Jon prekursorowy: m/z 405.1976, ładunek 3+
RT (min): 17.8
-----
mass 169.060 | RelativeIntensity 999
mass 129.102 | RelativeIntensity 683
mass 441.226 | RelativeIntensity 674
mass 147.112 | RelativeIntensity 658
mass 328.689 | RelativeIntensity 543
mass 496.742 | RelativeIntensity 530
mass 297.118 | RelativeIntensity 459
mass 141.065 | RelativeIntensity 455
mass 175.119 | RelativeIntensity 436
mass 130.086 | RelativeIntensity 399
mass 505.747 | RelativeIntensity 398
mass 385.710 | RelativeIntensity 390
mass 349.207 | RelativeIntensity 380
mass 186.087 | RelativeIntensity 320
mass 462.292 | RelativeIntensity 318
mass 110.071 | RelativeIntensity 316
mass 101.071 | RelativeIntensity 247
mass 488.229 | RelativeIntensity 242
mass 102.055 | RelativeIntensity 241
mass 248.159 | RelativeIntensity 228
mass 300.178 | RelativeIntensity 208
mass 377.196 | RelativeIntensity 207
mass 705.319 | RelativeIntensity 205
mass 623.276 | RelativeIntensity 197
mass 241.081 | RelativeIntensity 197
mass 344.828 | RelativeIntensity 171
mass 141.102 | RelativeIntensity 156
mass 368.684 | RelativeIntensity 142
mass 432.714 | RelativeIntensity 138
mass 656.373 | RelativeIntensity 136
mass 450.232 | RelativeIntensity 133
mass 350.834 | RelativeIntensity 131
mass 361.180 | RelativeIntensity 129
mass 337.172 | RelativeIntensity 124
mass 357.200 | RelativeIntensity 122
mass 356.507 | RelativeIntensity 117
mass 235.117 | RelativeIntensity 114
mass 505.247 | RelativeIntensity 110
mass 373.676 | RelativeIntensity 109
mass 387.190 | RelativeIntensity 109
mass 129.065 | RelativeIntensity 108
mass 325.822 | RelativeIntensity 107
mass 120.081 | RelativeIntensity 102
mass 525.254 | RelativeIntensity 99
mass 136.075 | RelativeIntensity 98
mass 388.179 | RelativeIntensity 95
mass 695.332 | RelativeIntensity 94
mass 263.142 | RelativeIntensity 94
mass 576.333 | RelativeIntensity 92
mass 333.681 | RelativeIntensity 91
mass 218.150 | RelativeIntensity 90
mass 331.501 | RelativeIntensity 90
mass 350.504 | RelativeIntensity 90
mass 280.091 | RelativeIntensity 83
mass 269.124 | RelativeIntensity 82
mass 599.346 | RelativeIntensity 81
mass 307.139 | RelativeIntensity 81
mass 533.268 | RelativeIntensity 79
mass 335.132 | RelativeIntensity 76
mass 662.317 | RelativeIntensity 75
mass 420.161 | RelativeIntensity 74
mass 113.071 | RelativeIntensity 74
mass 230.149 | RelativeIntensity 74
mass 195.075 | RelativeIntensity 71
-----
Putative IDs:
  EGQENGHITTK - 0.99
PTMs: none
Molecular formula: C49H80N16O20
Calculated monoisotopic mass: 1212.5735 Da
Precursor error: -2.1 ppm
Share of listed intensity explained: 58%
Organism: Homo sapiens
Fragment matches: imm Q at 101.071; a1 at 102.055; imm H at 110.071; y1-H2O at 129.102; y1-NH3 at 130.086; y1 at 147.112; b2-H2O at 169.060; GQ internal at 186.087; y2-H2O at 230.149; y2 at 248.159; b3-H2O at 297.118; y5++ at 300.178; y6++ at 328.689; y3 at 349.207; y7-NH3++ at 377.196; y7++ at 385.710; y8-H2O++ at 441.226; y8++ at 450.232; y4 at 462.292; y9-NH3++ at 505.747; y5 at 599.346; y6 at 656.373

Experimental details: This sample is of Homo sapiens origin. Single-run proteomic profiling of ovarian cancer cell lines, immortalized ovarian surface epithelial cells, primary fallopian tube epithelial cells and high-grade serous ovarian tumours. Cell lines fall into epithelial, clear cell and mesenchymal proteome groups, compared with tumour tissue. The sample: material: cell line; strain: 59M. Proteolysis was carried out with trypsin. Fragmentation by HCD.